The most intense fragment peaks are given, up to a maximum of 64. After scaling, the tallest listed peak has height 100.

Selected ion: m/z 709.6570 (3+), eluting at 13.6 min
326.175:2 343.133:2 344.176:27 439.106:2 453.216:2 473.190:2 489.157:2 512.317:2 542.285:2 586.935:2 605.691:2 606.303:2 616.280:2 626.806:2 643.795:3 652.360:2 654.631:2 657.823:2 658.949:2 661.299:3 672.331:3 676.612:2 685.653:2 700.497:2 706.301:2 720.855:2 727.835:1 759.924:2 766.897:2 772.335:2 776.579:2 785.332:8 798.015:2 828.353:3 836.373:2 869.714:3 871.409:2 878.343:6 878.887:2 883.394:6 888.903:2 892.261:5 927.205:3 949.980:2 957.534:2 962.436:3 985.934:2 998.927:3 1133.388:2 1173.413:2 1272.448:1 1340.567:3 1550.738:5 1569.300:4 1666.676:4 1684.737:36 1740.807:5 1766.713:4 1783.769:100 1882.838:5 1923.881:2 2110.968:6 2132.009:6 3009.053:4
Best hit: SKAPKPEDIDEEDDDVPDL
Probability correct: 0.60
Observed mass: 2125.949 Da
Matched peaks:
344.176  y3
512.317  b5
727.835  b13(2+)
1684.737  b15
1783.769  b16
326.175  y3-H2O
1666.676  b15-H2O
883.394  b16-H2O(2+)

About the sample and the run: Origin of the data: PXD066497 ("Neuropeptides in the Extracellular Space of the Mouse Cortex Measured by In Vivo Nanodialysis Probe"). Organism of origin: Mus musculus. Neuropeptides in the extracellular space of mouse primary somatosensory cortex were sampled in vivo with a membrane-free silicon nanodialysis probe and analysed by LC-MS (DDA-PASEF discovery, PRM-PASEF targeted). Somatosensory cortex tissue extracts were analysed by DDA to build a spectral library and to compare peptides with local mRNA expression. The spectra come from peptides that were not subjected to protease digestion. Spectra from timsTOF Pro.